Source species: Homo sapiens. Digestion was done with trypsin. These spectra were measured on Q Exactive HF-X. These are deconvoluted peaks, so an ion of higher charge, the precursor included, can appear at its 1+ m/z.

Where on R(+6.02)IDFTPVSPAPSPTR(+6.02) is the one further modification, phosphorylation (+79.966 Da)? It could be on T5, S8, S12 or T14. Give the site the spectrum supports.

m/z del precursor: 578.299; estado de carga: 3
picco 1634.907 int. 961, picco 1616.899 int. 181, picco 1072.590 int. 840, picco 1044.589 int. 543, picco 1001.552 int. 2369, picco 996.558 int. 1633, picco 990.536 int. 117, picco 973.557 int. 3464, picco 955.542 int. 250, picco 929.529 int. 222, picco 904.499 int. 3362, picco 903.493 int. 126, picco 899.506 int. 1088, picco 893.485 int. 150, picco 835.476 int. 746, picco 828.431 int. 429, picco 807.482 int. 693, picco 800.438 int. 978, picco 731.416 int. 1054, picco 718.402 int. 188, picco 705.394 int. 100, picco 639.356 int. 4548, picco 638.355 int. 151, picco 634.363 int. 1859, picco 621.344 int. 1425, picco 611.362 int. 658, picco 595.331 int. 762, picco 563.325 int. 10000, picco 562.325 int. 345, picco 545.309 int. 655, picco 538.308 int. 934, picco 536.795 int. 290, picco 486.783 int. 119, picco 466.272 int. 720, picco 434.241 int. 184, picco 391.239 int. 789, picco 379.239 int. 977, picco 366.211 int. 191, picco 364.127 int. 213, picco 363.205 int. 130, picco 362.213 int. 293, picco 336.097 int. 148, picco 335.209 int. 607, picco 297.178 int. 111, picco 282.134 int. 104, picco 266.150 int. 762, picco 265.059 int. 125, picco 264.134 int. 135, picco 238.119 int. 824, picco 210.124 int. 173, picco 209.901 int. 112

Ion(s) b5 at 639.356 and b7 at 835.476: match for S8, no match for T5. On the basis of y5 at 563.325, y6 at 634.363 and y7 at 731.416, the site that fits is S8, not S12. Compatible with y5 at 563.325, y6 at 634.363 and y7 at 731.416: S8. Not compatible: T14. Modified at S8: R(+6.02)IDFTPVS(+79.97)PAPSPTR(+6.02).

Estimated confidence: very high
Matched peaks: [(563.325, "y5"), (639.356, "b5"), (904.499, "b8-H3PO4"), (1001.552, "b9-H3PO4"), (634.363, "y6"), (996.558, "y10-H3PO4"), (621.344, "b5-H2O"), (899.506, "y9-H3PO4"), (731.416, "y7"), (800.438, "y8-H3PO4"), (379.239, "y3"), (538.308, "b4"), (1072.590, "b10-H3PO4"), (391.239, "b3"), (266.150, "int. PAP"), (835.476, "b7"), (466.272, "y4"), (807.482, "a7"), (611.362, "a5"), (545.309, "y5-H2O"), (362.213, "y3-NH3"), (536.795, "b10-H3PO4++"), (364.127, "int. PVS(+79.97)"), (366.211, "y7++"), (718.402, "b6-H2O"), (336.097, "int. S(+79.97)PA"), (265.059, "int. S(+79.97)P")]